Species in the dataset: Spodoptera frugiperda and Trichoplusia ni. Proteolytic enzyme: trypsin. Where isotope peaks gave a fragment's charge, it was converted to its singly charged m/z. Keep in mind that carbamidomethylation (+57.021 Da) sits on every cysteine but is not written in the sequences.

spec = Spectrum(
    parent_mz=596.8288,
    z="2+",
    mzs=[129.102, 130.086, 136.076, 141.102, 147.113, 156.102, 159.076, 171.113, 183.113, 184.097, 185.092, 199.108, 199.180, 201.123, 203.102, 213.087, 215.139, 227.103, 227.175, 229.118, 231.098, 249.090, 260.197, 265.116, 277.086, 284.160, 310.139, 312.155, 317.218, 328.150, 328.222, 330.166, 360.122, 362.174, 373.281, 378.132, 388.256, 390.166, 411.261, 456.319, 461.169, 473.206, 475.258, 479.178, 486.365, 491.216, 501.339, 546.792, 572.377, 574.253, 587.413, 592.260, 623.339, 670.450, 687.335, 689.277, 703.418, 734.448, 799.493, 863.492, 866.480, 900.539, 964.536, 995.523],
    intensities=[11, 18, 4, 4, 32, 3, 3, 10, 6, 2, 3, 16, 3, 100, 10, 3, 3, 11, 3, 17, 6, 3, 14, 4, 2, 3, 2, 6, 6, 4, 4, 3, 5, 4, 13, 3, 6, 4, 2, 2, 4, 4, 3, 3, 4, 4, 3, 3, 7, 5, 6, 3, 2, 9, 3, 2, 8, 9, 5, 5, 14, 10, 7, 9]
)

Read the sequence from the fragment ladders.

The precursor's neutral mass is 1191.643 Da, given m/z 596.8288 and charge 2+.

Take water plus a proton (19.018) as the start and read the y series from the C-terminus:
y1 147.113: +128.095 = K
y2 260.197: +113.084 = L/I
y3 373.281: +113.084 = L/I
y4 486.365: +113.084 = L/I
y5 587.413: +101.048 = T
y6 734.448: +147.035 = M(+15.99)
y7 863.492: +129.044 = E
y8 964.536: +101.044 = T
Between the last y ion and the whole peptide (MH+): 228.11 = a mass that would fit D + L/I, or E + V

The b series goes from the N-terminus, and its starting value is a proton (1.007):
b2 229.118: +228.111 = a mass that would fit D + L/I, or E + V, or M + P
b3 330.166: +101.048 = T

These steps get as far as [228.111]TEM[Oxidation]TLLLK, leaving the gaps open. Each L may be isoleucine.

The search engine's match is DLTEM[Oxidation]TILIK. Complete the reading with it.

The gap of 228.111 is DL, calculated 228.111.
Peptide mass: 1191.642 Da (calculated).

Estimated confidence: firm
Fragment assignments: 147.113 is y1, 260.197 is y2, 373.281 is y3, 486.365 is y4, 587.413 is y5, 734.448 is y6, 863.492 is y7, 964.536 is y8, 229.118 is b2, 330.166 is b3, 129.102 is y1-H2O, 130.086 is y1-NH3, 670.450 is y6-CH4SO, 799.493 is y7-CH4SO, 900.539 is y8-CH4SO, 312.155 is b3-H2O, 689.277 is b6-H2O, 201.123 is a2, 199.180 is int IL-CO, 203.102 is int TE-CO, 213.087 is int TE-H2O, 215.139 is int LT, 227.175 is int IL, 231.098 is int TE, 249.090 is int M[Oxidation]T, 277.086 is int EM[Oxidation], 328.222 is int TIL, 360.122 is int TEM[Oxidation]-H2O, 362.174 is int M[Oxidation]TI, 378.132 is int TEM[Oxidation], 475.258 is int M[Oxidation]TIL, 479.178 is int TEM[Oxidation]T, 491.216 is int LTEM[Oxidation]